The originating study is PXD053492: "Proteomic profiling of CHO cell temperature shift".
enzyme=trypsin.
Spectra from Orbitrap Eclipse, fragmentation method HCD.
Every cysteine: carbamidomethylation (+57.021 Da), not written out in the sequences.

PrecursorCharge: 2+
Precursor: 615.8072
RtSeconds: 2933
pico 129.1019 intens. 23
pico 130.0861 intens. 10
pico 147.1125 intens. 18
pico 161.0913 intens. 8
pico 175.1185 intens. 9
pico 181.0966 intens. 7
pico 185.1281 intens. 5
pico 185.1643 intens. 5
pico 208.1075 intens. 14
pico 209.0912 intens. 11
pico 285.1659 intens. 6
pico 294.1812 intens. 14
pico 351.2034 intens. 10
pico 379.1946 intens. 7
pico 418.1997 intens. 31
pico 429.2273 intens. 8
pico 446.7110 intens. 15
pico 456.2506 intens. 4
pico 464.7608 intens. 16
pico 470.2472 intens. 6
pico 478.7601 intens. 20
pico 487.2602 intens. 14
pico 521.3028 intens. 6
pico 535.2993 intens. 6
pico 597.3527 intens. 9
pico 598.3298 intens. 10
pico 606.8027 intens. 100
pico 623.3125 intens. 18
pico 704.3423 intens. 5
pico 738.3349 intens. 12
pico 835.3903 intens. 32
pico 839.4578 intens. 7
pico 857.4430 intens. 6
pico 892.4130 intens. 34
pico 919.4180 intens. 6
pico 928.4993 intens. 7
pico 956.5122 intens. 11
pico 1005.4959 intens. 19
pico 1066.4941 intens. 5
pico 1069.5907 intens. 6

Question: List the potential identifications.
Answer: QPLGPDGSQGFK
Confidence: 0.99

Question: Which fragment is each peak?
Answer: p-H2O^2 606.80, y9 892.41, y8 835.39, y8^2 418.20, y1-H2O 129.10, y10 1005.50, y1 147.11, y6 623.31, y9^2 446.71, y2 294.18, b2-H2O 208.11, y7 738.33, b2-NH3 209.09, y1-NH3 130.09, y3 351.20, b4-NH3 379.19, b10-H2O 919.42, b11-H2O 1066.49

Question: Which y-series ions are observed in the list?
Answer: y1, y2, y3, y6, y7, y8, y9 and y10.

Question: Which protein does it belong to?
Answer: SUZ RNA-binding domain-containing (Szrd1, A0A8C2QN03), residues 137 to 148; the same sequence is also encoded elsewhere (other genes: 1).